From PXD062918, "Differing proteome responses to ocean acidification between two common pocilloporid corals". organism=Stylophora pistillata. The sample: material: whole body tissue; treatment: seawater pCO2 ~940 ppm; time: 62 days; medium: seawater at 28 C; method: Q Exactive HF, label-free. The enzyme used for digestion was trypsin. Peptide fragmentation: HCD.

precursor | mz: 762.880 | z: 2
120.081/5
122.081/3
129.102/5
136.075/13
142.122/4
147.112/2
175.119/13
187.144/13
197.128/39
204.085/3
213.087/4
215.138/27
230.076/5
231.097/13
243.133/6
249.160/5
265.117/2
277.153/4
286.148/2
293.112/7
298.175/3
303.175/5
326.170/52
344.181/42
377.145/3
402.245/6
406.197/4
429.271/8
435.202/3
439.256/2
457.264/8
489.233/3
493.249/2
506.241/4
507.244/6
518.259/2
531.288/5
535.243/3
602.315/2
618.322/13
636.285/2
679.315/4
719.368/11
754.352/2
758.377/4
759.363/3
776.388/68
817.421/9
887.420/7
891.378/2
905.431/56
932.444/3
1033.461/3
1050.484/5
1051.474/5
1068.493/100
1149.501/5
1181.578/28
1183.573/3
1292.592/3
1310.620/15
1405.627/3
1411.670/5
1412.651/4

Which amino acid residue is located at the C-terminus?
Arginine, symbol R.

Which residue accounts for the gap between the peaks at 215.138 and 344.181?
The step is 129.043; glutamate (E) has residue mass 129.043 and matches it.

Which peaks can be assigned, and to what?
1068.493 y9 | 776.388 y7 | 905.431 y8 | 326.170 b3-H2O | 344.181 b3 | 197.128 b2-H2O | 1181.578 y10 | 215.138 b2 | 1310.620 y11 | 231.097 internal TE | 187.144 a2 | 618.322 y5 | 136.075 immonium Y | 175.119 y1 | 719.368 y6 | 429.271 a4 | 457.264 b4 | 293.112 internal YE | 887.420 y8-H2O | 507.244 internal TEIY | 402.245 y3 | 243.133 internal EI | 531.288 y4 | 1411.670 y12 | 303.175 y2 | 1050.484 y9-H2O | 1051.474 y9-NH3 | 249.160 internal IY-CO | 213.087 internal TE-H2O | 758.377 y7-H2O | 277.153 internal IY | 406.197 internal EIY | 759.363 y7-NH3 | 265.117 internal YE-CO | 439.256 b4-H2O | 286.148 y2-NH3 | 602.315 b5-H2O

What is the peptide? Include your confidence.
#1 ITEIYEGTSEVQR (high)

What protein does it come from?
Short-chain specific acyl-CoA dehydrogenase, mitochondrial (Acads, A0A2B4SGM2), residues 398 to 410.